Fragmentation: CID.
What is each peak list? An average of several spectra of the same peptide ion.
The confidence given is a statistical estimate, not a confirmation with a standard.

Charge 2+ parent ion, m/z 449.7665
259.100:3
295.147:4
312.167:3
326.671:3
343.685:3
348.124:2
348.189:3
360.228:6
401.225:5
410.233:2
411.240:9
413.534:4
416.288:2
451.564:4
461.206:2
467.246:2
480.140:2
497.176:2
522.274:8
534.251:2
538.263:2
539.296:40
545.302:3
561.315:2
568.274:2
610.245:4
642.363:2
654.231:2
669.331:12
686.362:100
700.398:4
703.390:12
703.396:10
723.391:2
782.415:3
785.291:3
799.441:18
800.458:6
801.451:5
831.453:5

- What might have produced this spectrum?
  #1 VIFQVHR | confident

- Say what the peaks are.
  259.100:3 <none>
295.147:4 <y2-NH3>
312.167:3 <none>
326.671:3 <none>
343.685:3 <y5^2>
348.124:2 <none>
348.189:3 <none>
360.228:6 <none>
401.225:5 <none>
410.233:2 <none>
411.240:9 <y3>
413.534:4 <none>
416.288:2 <none>
451.564:4 <none>
461.206:2 <none>
467.246:2 <none>
480.140:2 <none>
497.176:2 <none>
522.274:8 <y4-NH3>
534.251:2 <none>
538.263:2 <none>
539.296:40 <y4>
545.302:3 <none>
561.315:2 <none>
568.274:2 <none>
610.245:4 <none>
642.363:2 <none>
654.231:2 <none>
669.331:12 <y5-NH3>
686.362:100 <y5>
700.398:4 <none>
703.390:12 <none>
703.396:10 <none>
723.391:2 <none>
782.415:3 <y6-NH3>
785.291:3 <none>
799.441:18 <y6>
800.458:6 <y6 M+1>
801.451:5 <y6 M+2>
831.453:5 <none>

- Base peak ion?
  The annotation at m/z 686.362 is y5, which stands for the last 5 residues (FQVHR), charge 1+.

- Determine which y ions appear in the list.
  y3, y4, y5 and y6.

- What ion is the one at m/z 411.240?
  Ion y3 is the peak at m/z 411.240: the last 3 residues (VHR), charge 1+.